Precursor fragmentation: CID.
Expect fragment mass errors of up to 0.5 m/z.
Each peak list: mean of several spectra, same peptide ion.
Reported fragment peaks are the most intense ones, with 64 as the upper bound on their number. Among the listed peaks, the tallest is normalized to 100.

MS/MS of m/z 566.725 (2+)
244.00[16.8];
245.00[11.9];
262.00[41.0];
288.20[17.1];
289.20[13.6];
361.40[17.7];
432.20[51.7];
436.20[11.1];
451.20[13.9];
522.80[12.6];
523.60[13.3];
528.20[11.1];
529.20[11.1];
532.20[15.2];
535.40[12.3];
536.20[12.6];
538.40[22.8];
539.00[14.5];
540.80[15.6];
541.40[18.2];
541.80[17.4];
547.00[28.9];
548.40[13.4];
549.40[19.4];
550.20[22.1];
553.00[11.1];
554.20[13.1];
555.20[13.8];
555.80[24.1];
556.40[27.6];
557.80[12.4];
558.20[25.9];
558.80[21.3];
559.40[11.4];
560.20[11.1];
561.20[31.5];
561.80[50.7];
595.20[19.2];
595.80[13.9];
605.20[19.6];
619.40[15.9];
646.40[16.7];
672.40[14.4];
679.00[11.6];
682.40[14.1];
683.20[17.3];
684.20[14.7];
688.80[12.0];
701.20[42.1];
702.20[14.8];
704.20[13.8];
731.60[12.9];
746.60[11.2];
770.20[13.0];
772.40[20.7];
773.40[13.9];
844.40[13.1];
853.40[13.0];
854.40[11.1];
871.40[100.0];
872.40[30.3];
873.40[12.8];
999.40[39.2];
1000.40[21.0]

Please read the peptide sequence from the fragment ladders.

The neutral mass is 1131.435 Da for the 2+ precursor at m/z 566.725.

Take water plus a proton (19.018) as the start and read the y series from the C-terminus:
y2 262.00: +242.98 = a mass that would fit D + K/Q, or E + N, or G + W, or R + S
y4 432.20: +170.20 = a mass that would fit A + V, or G + L/I
y5 595.20: +163.00 = Y
y6 682.40: +87.20 = S
What remains between the final y ion and the whole peptide (MH+)? 450.04 = a gap, not read here

The b ions, taken from the N-terminus, build up from a proton (1.007):
b ion 451.20: +450.19 = a gap, not read here
b ion 701.20: +250.00 = a mass that would fit C + F, or C + M(+15.99), or H + L/I, or S + Y
b ion 772.40: +71.20 = A
b ion 871.40: +99.00 = V
b ion 999.40: +128.00 = K/Q
Difference between MH+ less water and the last b ion: 115.03 = D

From these steps alone: [450.19]SYAV(K/Q)D.

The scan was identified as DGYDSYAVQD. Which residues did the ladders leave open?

450.19: DGYD, 450.139 by calculation
Its calculated mass is 1131.436 Da, and the precursor gives 1131.435.

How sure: 99%
Ion assignments: 871.40 b8 | 432.20 y4 | 701.20 b6 | 262.00 y2 | 999.40 b9 | 872.40 b8 13C | 1000.40 b9 13C | 772.40 b7 | 595.20 y5 | 683.20 b6-H2O | 702.20 b6 13C | 682.40 y6 | 451.20 b4 | 853.40 b8-H2O | 557.80 precursor-H2O 2+